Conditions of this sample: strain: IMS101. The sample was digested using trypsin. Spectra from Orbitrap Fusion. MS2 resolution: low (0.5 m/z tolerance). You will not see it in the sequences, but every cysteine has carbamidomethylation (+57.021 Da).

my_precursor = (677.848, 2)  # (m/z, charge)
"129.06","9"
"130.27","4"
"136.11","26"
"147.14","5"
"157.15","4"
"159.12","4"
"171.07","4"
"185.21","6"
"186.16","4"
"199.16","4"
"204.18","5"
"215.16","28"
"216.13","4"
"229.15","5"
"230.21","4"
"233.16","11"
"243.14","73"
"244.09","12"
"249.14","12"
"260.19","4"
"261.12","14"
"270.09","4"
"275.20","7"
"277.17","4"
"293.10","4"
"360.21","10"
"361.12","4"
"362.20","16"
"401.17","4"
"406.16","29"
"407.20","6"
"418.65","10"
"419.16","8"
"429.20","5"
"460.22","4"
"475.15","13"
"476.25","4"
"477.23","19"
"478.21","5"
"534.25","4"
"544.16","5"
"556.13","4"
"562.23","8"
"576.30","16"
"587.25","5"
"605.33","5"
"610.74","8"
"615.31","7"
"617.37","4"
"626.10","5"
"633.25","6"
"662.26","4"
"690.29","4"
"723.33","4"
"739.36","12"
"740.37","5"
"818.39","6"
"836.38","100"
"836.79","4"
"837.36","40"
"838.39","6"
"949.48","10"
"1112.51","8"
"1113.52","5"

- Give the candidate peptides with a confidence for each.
  LEYLPYVDSAGK
Conf.: 0.99

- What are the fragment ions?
  129.06	y1-H2O+
136.11	Y immonium
147.14	y1+
204.18	y2+
215.16	a2+
243.14	b2+
275.20	y3+
362.20	y4+
406.16	b3+
407.20	b3+ isotope
418.65	y8++
460.22	y5-NH3+
475.15	y9++
477.23	y5+
478.21	y5+ isotope
576.30	y6+
739.36	y7+
740.37	y7+ isotope
818.39	y8-H2O+
836.38	y8+
949.48	y9+
1112.51	y10+
1113.52	y10+ isotope